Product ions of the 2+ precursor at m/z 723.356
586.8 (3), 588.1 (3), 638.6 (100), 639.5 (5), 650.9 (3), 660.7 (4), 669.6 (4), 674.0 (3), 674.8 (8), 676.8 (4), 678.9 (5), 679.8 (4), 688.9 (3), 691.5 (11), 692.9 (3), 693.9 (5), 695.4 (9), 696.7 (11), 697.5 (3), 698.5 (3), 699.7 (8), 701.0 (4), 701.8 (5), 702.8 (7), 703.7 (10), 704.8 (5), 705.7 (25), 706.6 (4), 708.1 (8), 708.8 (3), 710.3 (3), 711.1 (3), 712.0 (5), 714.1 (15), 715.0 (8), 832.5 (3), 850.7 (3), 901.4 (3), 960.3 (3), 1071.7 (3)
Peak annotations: 638.6 (y11^2+), 832.5 (y7-H2O), 714.1 (prec-H2O^2+)
ID: VAPQEAM(+15.99)DNVSLR, 0.95
Mods: oxidation on M7; Intensity explained: 37%; Bond coverage: 1 of 12; Measured neutral mass: 1444.697 Da; Order taken from the database: V1-A2, P3-R13

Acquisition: Sample organism: Selaginella moellendorffii. Conditions of this sample: run type: fraction series; material: green tissue; extract: native protein extract, size exclusion chromatography; fraction: SEC fraction 05. For digestion, trypsin was used. Measured on Orbitrap Fusion Lumos. Fragments were measured at unit resolution, so match them within 0.5 m/z.